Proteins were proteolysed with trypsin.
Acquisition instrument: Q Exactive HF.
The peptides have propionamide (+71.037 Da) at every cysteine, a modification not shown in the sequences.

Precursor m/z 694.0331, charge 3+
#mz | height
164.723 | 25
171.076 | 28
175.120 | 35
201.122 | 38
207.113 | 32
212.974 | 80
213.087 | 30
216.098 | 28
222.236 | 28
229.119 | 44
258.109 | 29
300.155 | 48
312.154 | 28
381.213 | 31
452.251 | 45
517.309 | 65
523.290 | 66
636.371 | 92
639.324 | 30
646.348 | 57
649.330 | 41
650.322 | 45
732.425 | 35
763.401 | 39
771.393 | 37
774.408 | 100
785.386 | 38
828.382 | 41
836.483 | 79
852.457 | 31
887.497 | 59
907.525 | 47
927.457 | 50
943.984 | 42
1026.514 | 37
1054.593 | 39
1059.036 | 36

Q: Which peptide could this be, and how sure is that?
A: {"IDASQTPDVVFASILAAFSK": 0.99}

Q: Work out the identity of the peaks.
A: 636.371 y6 | 836.483 y8 | 523.290 y5 | 300.155 b3 | 907.525 y9 | 452.251 y4 | 229.119 b2 | 828.382 b8 | 1054.593 y10 | 201.122 a2 | 1026.514 b10 | 732.425 y7-NH3 | 381.213 y3 | 213.087 PD internal | 216.098 SQ internal | 312.154 PDV internal

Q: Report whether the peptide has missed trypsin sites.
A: No, none.

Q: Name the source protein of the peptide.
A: Adenylate kinase 2, mitochondrial (AK2, P08166), residues 212 to 231.